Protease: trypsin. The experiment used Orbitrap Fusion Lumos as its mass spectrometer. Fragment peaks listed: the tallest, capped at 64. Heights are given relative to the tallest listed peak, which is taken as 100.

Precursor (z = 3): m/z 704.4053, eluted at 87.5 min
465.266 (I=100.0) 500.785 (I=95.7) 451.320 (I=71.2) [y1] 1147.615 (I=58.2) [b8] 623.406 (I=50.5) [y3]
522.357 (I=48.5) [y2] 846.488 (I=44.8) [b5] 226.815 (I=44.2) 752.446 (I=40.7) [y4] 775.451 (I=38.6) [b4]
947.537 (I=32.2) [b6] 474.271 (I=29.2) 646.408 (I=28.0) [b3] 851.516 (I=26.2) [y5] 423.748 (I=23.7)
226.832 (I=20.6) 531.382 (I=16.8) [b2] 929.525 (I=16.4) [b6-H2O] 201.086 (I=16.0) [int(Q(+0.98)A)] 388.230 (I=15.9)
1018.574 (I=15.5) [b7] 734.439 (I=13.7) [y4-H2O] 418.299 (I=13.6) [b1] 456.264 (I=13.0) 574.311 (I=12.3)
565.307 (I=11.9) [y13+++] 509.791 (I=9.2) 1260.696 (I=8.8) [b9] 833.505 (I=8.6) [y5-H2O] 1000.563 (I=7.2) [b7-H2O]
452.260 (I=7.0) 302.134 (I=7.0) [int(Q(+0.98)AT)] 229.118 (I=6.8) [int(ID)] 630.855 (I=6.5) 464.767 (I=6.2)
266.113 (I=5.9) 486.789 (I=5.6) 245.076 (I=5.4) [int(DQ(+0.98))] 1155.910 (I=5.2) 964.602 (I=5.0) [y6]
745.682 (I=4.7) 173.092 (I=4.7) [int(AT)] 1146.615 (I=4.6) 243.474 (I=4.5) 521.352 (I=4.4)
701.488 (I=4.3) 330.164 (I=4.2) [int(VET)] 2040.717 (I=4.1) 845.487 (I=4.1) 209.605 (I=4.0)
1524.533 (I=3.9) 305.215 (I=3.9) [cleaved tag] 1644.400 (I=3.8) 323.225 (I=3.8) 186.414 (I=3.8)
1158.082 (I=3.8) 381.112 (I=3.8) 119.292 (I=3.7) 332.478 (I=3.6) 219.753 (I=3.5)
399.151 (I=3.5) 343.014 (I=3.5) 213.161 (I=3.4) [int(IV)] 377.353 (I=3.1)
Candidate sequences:
1) (+304.21)-LIDQ(+0.98)ATAEIVETAK(+304.21): 99%
Formula: C81[13C]14H161N17[15N]4O31
Theoretical neutral mass: 2110.2018 Da
Error: -3.7 ppm
Share of listed intensity explained: 56%
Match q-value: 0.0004
Precursor neutral mass: 2110.194 Da
Stretches of unproven order: none